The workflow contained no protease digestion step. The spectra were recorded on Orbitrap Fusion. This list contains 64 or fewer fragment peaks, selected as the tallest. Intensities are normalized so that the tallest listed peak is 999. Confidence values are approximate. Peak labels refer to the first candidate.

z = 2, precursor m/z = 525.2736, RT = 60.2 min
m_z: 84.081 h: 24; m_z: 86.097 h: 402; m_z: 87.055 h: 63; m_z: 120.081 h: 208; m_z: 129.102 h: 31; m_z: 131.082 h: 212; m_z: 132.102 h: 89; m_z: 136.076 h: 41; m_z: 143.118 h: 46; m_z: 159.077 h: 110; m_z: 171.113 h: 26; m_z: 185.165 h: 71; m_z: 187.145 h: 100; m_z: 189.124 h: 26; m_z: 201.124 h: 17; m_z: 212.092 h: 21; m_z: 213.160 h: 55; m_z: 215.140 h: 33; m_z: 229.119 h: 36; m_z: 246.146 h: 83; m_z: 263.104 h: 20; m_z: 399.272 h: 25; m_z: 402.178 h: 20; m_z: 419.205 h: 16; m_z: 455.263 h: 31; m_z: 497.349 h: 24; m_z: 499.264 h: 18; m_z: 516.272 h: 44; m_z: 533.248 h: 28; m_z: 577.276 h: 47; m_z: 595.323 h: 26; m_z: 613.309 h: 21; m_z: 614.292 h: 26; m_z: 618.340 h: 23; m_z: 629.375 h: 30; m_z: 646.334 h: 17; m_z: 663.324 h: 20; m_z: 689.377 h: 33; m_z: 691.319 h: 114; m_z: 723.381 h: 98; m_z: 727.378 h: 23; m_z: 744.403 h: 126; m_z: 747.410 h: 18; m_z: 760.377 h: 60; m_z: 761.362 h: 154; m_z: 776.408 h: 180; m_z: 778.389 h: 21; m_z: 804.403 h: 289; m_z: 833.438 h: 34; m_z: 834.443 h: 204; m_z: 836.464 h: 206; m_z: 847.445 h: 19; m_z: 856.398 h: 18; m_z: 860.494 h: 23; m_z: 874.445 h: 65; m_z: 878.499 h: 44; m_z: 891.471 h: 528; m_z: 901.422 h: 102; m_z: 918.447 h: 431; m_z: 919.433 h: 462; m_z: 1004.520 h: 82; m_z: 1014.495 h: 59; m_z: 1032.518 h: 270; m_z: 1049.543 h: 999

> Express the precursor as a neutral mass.
1048.533 Da [(m/z − 1.00728) × 2].

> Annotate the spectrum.
mz,ion
132.102,y1
246.146,y2
629.375,y5
744.403,y6
891.471,y7
159.077,b2
577.276,b5
691.319,b6
804.403,b7
918.447,b8
229.119,y2-NH3
455.263,y4-H2O
727.378,y6-NH3
874.445,y7-NH3
901.422,b8-NH3
131.082,a2
663.324,a6
776.408,a7
516.272,precursor-H2O^2
1049.543,precursor
263.104,internal-FD
419.205,internal-FDR
499.264,internal-DRNL
533.248,internal-FDRN
86.097,L/I immonium
87.055,N immonium
120.081,F immonium

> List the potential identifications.
1. SAFDRNLNL	secure

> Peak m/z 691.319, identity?
The identity of the m/z 691.319 peak is b6: the first 6 residues (SAFDRN), charge 1+.